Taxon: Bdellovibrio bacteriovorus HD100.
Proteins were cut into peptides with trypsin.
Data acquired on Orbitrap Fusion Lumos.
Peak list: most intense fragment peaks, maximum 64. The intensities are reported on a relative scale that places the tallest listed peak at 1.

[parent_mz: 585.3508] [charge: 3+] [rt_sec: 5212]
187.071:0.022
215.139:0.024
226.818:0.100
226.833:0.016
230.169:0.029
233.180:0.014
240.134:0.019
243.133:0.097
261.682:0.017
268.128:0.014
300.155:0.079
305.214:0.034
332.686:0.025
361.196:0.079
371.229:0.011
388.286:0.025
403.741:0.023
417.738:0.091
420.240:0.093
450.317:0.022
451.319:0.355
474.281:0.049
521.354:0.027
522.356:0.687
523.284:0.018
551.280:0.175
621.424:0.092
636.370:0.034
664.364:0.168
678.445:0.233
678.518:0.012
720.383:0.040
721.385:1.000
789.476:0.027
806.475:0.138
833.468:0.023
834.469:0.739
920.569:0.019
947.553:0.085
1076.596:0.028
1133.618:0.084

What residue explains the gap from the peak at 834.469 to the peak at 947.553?
gap=113.084; residue=leucine or isoleucine (L/I); residue mass=113.084

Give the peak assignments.
451.319 [y1+]; 522.356 [y2+]; 261.682 [y2++]; 621.424 [y3+]; 678.445 [y4+]; 920.569 [y6+]; 420.240 [b1+]; 551.280 [b2+]; 664.364 [b3+]; 721.385 [b4+]; 834.469 [b5+]; 947.553 [b6+]; 1076.596 [b7+]; 1133.618 [b8+]; 789.476 [y5-H2O+]; 523.284 [a2+]; 636.370 [a3+]; 806.475 [a5+]; 187.071 [internal EG]; 215.139 [internal LE-CO]; 243.133 [internal LE]; 300.155 [internal LEG]; 305.214 [tag ion]

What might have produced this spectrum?
[TMTpro]-DMIGILEGVAK[TMTpro] [high, 99%]